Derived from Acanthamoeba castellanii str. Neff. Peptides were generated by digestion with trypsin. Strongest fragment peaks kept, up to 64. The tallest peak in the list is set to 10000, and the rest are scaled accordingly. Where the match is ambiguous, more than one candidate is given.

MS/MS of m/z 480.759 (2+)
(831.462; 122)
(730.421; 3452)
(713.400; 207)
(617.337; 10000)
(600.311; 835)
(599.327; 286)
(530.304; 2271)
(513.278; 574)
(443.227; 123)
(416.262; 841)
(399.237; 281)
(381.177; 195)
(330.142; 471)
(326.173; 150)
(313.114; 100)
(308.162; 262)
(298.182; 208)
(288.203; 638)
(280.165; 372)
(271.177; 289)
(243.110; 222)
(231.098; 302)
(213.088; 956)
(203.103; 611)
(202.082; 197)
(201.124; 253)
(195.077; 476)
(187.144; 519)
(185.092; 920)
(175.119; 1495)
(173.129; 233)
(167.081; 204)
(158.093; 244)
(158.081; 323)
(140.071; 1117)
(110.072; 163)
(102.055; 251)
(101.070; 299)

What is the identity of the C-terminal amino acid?
That is arginine (R).

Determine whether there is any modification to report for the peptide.
No reportable modification.

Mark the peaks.
175.119  y1 +R
288.203  y2 +I
416.262  y3 +Q
530.304  y4 +N
617.337  y5 +S
730.421  y6 +I
831.462  y7 +T
231.098  b2 +ET
158.093  y1-NH3
271.177  y2-NH3
399.237  y3-NH3
513.278  y4-NH3
599.327  y5-H2O
600.311  y5-NH3
713.400  y6-NH3
213.088  b2-H2O
326.173  b3-H2O
102.055  a1
203.103  a2
173.129  internal-IS-CO
201.124  internal-IS
202.082  internal-SN
243.110  internal-NQ
330.142  internal-SNQ
443.227  internal-ISNQ
101.070  imm(Q)

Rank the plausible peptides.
{"ETISNQIR": 0.99}

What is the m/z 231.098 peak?
The annotation at m/z 231.098 is b2, which stands for the first 2 residues (ET), charge 1+.